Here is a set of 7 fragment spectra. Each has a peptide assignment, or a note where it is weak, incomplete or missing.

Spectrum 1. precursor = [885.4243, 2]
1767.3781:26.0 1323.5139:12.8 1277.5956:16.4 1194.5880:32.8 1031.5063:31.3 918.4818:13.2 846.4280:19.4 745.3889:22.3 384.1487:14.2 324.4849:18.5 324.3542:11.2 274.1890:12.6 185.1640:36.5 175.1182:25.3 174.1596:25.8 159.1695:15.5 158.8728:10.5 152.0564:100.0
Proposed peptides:
1) IVDTM[+15.9949]YNATNN[+0.9840]ELVR (tentative)
2) IVDTM[+15.9949]YNATN[+0.9840]NELVR (doubtful)
Peak labels (best match): 175.12 -> y1, 185.16 -> a2, 274.19 -> y2, 745.39 -> y6, 846.43 -> y7, 1031.51 -> y9, 1194.59 -> y10

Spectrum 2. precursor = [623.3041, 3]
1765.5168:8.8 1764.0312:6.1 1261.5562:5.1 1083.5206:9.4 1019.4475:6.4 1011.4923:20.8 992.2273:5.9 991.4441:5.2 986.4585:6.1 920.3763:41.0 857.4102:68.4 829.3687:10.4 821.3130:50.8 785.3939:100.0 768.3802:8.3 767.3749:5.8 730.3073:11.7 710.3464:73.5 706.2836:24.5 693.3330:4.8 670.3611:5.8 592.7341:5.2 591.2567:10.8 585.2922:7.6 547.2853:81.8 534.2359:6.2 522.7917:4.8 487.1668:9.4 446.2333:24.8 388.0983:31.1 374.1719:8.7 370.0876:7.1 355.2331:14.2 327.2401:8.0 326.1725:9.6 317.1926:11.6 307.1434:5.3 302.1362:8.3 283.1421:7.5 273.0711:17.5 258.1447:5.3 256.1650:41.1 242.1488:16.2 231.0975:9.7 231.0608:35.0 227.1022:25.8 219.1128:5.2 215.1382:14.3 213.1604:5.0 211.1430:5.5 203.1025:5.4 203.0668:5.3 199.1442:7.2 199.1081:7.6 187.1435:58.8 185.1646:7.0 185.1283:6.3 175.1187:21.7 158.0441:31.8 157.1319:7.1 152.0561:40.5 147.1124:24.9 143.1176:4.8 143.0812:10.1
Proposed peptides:
1) TW[+15.9949]RPLDPEFYTEAAR (tentative)
2) TWRP[+15.9949]LDPEFYTEAAR (doubtful)
Peak labels (best match): 175.12 -> y1, 302.14 -> int TEA, 317.19 -> y3, 326.17 -> int PLD, 374.17 -> int PEF, 446.23 -> y4, 547.29 -> y5, 591.26 -> y10-NH3^2, 670.36 -> b5, 693.33 -> y6-NH3, 710.35 -> y6, 767.37 -> b6-H2O, 768.38 -> b6-NH3, 785.39 -> b6, 857.41 -> y7, 986.46 -> y8, 1011.49 -> b8, 1083.52 -> y9

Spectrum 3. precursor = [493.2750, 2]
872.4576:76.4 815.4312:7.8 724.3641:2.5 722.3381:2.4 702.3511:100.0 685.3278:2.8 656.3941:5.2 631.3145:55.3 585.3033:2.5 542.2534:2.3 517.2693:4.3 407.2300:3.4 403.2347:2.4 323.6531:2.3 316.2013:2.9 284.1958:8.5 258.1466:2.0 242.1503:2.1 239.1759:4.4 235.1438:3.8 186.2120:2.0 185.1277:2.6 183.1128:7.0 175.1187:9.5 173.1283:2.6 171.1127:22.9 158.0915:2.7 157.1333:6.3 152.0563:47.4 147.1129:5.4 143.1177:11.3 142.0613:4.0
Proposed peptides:
1) LGLANNS[+27.9949]IR (leaning)
Peak labels: 143.12 -> a2, 157.13 -> int LA-CO, 158.09 -> y1-NH3, 171.11 -> b2, 175.12 -> y1, 185.13 -> int LA, 242.15 -> int GLA, 284.20 -> b3, 517.27 -> y4, 631.31 -> y5, 685.33 -> y6-NH3, 702.35 -> y6, 815.43 -> y7, 872.46 -> y8

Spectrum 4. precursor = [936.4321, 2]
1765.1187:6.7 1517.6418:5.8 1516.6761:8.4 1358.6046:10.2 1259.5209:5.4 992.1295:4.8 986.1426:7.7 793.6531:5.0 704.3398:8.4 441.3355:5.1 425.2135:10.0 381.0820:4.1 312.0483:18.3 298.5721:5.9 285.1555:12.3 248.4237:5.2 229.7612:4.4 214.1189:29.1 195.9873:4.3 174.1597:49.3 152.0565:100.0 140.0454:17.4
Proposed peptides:
1) AAAAASAVNDYYGT[+27.9949]WGQK (doubtful)
Peak labels: 214.12 -> b3, 285.16 -> b4, 425.21 -> b6-H2O, 704.34 -> y6, 1259.52 -> y10, 1358.60 -> y11, 1516.68 -> y13

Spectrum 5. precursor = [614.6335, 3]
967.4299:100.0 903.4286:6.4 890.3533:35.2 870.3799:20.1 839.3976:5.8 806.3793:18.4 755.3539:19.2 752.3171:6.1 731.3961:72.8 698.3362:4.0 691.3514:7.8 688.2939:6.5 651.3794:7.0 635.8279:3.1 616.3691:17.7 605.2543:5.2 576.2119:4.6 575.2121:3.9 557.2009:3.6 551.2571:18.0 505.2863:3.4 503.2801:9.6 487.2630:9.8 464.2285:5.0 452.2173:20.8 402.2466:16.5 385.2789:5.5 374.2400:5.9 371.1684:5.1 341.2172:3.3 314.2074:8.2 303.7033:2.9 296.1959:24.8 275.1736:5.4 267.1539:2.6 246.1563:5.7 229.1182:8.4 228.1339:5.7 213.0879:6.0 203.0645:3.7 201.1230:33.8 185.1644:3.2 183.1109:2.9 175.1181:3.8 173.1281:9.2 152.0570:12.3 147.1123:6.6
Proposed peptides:
1) ISLVQYGNPN[+0.9840]GFSAM[+15.9949]AR (fairly confident)
Peak labels: 173.13 -> a2, 175.12 -> y1, 183.11 -> b2-H2O, 201.12 -> b2, 213.09 -> int PN[+0.9840], 228.13 -> int VQ, 246.16 -> y2, 296.20 -> b3-H2O, 314.21 -> b3, 341.22 -> int LVQ, 464.23 -> y4, 487.26 -> y5-CH4SO, 551.26 -> y5, 691.35 -> y7-CH4SO, 698.34 -> y6, 755.35 -> y7, 806.38 -> y8-CH4SO, 870.38 -> y8, 903.43 -> y9-CH4SO, 967.43 -> y9

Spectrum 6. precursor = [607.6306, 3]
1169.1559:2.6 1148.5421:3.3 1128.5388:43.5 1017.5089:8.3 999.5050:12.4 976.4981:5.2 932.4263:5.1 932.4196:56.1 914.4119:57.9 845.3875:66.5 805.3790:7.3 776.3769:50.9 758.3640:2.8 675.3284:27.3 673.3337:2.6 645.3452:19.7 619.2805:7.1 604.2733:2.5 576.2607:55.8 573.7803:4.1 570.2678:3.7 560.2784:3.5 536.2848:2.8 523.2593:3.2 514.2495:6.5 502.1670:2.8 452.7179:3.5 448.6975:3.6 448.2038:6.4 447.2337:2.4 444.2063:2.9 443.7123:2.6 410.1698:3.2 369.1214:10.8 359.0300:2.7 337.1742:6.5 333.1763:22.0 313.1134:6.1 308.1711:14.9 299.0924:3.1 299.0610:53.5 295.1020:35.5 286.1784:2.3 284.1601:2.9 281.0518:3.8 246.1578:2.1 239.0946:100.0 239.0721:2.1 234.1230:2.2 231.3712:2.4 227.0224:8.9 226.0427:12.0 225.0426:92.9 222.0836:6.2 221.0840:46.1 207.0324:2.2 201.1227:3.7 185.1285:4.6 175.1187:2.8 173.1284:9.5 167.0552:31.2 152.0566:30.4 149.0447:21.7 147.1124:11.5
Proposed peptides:
1) LH[+57.0215]DLHGDSITVGADGEK (tentative)
2) [+57.0215]-LHDLHGDSITVGADGEK (doubtful)
Peak labels (best match): 147.11 -> y1, 173.13 -> int SI-CO, 201.12 -> int SI, 308.17 -> b2, 333.18 -> y3, 337.17 -> b5^2, 448.20 -> y4, 514.25 -> b9-H2O^2, 523.26 -> b9^2, 536.28 -> b4, 573.78 -> b10^2, 576.26 -> y6, 645.35 -> a5, 673.33 -> b5, 675.33 -> y7, 758.36 -> y8-H2O, 776.38 -> y8, 845.39 -> b7, 914.41 -> b8-H2O, 932.42 -> b8, 976.50 -> y10, 1128.54 -> b10-H2O, 1148.54 -> y12

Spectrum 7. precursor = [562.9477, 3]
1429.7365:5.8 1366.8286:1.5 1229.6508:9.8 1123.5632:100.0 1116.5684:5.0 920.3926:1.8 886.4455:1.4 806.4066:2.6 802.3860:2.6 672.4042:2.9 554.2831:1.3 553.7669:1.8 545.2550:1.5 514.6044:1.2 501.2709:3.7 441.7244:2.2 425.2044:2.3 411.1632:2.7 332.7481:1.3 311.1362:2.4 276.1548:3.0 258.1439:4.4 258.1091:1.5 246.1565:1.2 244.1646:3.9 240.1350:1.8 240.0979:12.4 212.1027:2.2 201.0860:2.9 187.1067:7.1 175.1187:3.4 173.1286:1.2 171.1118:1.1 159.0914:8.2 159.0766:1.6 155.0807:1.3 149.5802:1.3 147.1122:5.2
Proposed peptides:
1) EQAEIN[+0.9840]DRLNNLEK (leaning)
2) EQAEINDRLNN[+0.9840]LEK (doubtful)
3) EQAEINDRLN[+0.9840]NLEK (doubtful)
Peak labels (best match): 147.11 -> y1, 240.10 -> b2-H2O, 258.11 -> b2, 258.14 -> y2-H2O, 276.15 -> y2, 311.14 -> b3-H2O, 501.27 -> y8^2, 1116.57 -> y9, 1229.65 -> y10, 1429.74 -> y12

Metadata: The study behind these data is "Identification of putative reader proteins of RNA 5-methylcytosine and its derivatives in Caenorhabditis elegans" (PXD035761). Taxon: Caenorhabditis elegans. For digestion, trypsin was used. The mass spectrometer used for acquisition was Q Exactive. Fragment peaks have been charge-reduced to 1+ wherever their charge could be determined.